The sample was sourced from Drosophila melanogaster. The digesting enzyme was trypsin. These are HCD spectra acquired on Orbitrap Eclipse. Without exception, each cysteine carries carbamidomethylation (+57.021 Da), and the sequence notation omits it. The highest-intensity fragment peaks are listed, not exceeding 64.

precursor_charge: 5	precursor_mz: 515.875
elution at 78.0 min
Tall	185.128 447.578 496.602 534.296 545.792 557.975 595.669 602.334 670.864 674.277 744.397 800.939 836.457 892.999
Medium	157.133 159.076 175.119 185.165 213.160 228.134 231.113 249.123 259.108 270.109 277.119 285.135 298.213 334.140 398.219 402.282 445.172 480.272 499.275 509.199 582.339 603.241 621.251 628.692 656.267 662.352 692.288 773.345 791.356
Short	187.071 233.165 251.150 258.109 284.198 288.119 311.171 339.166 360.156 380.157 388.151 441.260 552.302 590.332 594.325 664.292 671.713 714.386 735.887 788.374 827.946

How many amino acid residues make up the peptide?
23 residues long.

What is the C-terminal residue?
The residue is arginine (R).

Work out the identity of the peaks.
175.119: y1 | 402.282: y3 | 480.272: y8(2+) | 545.792: y9(2+) | 602.334: y10(2+) | 670.864: y11(2+) | 447.578: y11(3+) | 744.397: y12(2+) | 496.602: y12(3+) | 800.939: y13(2+) | 534.296: y13(3+) | 836.457: y14(2+) | 557.975: y14(3+) | 892.999: y15(2+) | 595.669: y15(3+) | 628.692: y16(3+) | 714.386: y19(3+) | 159.076: b2 | 288.119: b3 | 621.251: b6 | 692.288: b7 | 791.356: b8 | 662.352: y11-17(2+) | 735.887: y12-17(2+) | 827.946: y14-17(2+) | 270.109: b3-18 | 603.241: b6-18 | 674.277: b7-18 | 773.345: b8-18 | 664.292: a7 | 157.133: internal-IA-28 | 185.128: internal-IA | 185.165: internal-VI-28 | 187.071: internal-EG | 213.160: internal-VI | 228.134: internal-GAV | 249.123: internal-EF-28 | 251.150: internal-HL | 258.109: internal-EGA | 259.108: internal-EF-18 | 277.119: internal-EF | 284.198: internal-AVI | 285.135: internal-FH | 298.213: internal-IAL | 334.140: internal-FEG | 398.219: internal-LFH

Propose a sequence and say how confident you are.
GTEFEGAVIALFHLMATRNDKVR, almost certain

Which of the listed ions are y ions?
y1, y3, y8, y9, y10, y11, y12, y13, y14, y15, y16 and y19.